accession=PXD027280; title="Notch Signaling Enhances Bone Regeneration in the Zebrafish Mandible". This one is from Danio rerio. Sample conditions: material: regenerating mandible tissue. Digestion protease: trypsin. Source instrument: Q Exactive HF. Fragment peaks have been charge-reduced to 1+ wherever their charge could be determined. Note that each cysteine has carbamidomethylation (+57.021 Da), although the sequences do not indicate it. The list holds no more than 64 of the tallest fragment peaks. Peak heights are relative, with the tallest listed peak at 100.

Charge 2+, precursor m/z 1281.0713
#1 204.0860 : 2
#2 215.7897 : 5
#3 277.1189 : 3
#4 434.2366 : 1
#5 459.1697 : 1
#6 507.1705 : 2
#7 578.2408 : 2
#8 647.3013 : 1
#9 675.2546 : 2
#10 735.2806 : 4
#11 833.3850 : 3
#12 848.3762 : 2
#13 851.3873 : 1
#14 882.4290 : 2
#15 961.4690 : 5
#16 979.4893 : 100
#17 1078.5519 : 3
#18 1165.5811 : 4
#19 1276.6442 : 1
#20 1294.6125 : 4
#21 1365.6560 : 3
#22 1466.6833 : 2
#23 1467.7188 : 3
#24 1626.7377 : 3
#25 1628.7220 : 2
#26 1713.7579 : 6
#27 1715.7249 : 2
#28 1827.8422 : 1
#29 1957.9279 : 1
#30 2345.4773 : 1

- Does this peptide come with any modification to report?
  None.

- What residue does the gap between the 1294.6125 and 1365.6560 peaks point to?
  The gap is 71.0435, which matches alanine (A), residue mass 71.0371.

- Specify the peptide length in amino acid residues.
  Length: 22 residues.

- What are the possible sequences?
  FEDDVELSCTAESVPPSTYTWK (confident)

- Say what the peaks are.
    277.1189 b2+
  434.2366 y3+
  459.1697 EDDV internal
  507.1705 b4+
  647.3013 PPSTYT internal
  735.2806 b6+
  882.4290 y7+
  961.4690 y8-H2O+
  979.4893 y8+
  1078.5519 y9+
  1165.5811 y10+
  1294.6125 y11+
  1365.6560 y12+
  1626.7377 y14+
  1713.7579 y15+

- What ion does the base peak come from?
  Ion y8+ is the peak at m/z 979.4893: the last 8 residues (PPSTYTWK), charge 1+.

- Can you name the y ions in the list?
  y3, y7, y8, y9, y10, y11, y12, y14 and y15.